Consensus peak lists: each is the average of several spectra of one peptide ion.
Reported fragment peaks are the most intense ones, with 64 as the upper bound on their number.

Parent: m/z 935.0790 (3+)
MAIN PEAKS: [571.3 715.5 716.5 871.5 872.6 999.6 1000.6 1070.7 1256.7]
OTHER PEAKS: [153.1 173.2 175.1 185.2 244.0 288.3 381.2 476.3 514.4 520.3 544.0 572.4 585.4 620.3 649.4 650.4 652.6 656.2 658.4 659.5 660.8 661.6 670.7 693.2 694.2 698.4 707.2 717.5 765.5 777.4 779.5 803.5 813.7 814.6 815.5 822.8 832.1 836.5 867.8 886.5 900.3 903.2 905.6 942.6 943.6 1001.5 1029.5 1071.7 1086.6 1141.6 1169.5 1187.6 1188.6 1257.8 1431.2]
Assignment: DGAHPGYSDEGTC[+57.0215]TVDAAGAGVGSGPELR - confident, 99%
Mods: carbamidomethylation on C13
Theoretical neutral mass: 2802.2151 Da
Order not shown by the fragments: D1-G2, P5-Y7, S8-D9, C13-V15, P26-E27
Ions assigned: b2 at 173.2; y1 at 175.1; b3 at 244.0; y2 at 288.3; b4 at 381.2; y4 at 514.4; b11++ at 544.0; y5 at 571.3; y5 13C at 572.4; y6 at 658.4; b7 at 698.4; y7 at 715.5; y7 13C at 716.5; b15-H2O++ at 765.5; y8 at 814.6; y8 13C at 815.5; b16-H2O++ at 822.8; b16++ at 832.1; y9 at 871.5; y9 13C at 872.6; b9 at 900.3; b18++ at 903.2; y10 at 942.6; y10 13C at 943.6; y11 at 999.6; y11 13C at 1000.6; b10 at 1029.5; y12 at 1070.7; y12 13C at 1071.7; b11 at 1086.6; y13 at 1141.6; b12-H2O at 1169.5; b12 at 1187.6; b12 13C at 1188.6; y14 at 1256.7; y14 13C at 1257.8

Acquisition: Organism of origin: Zea mays. Fragmentation: HCD. The fragment scans are low resolution (about ±0.5 m/z).